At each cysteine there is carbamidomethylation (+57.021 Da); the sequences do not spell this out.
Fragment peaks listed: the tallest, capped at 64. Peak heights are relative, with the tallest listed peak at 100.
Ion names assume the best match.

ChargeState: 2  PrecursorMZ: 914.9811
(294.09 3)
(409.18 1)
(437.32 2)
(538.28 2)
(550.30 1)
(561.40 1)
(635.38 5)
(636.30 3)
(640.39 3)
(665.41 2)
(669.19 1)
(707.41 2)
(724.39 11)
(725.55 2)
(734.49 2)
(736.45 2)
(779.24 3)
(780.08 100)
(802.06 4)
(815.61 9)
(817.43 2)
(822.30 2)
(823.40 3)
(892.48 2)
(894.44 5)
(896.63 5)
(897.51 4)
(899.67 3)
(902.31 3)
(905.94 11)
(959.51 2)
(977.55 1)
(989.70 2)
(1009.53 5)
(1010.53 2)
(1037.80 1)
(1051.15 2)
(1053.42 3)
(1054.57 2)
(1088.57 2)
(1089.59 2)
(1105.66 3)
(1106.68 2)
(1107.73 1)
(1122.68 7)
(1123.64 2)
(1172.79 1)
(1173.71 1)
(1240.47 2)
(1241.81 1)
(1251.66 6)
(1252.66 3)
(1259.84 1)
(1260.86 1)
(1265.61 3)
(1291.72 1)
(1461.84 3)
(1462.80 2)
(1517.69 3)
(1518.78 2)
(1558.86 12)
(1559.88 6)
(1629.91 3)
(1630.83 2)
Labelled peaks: y4 (538.28); y5 +W (724.39); y6 +V (823.40); y7 +A (894.44); y8 +D (1009.53); y9 +L (1122.68); y10 +E (1251.66); y12 +PI (1461.84); y13 +P (1558.86); y13++ (780.08); y14 +A (1629.91); y14++ (815.61); b12 (1291.72); b11-NH3 (1088.57); b14-H2O (1517.69); a5 (437.32); p-H2O++ (905.94); y5 M+1 (725.55); y8 M+1 (1010.53); y9 M+1 (1123.64); y10 M+1 (1252.66); y12 M+1 (1462.80); y13 M+1 (1559.88)
Call: QAAPPIELDAVWEDIR(+6.02), very high, 99%
Modified residues: a heavy SILAC label on R16; Calculated monoisotopic mass: 1827.9462 Da; Error: +0.8 ppm; Share of listed intensity explained: 69%; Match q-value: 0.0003; From protein: Pre-mRNA-processing factor 40 homolog A (PRPF40A, O75400); Position in protein: 756-771; Neutral mass: 1827.948 Da

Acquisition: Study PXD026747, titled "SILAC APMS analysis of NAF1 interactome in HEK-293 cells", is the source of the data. Species: Homo sapiens. Protease for the digest: trypsin. Acquired on LTQ Orbitrap Elite. Low-resolution MS/MS; allow 0.5 m/z on fragment masses.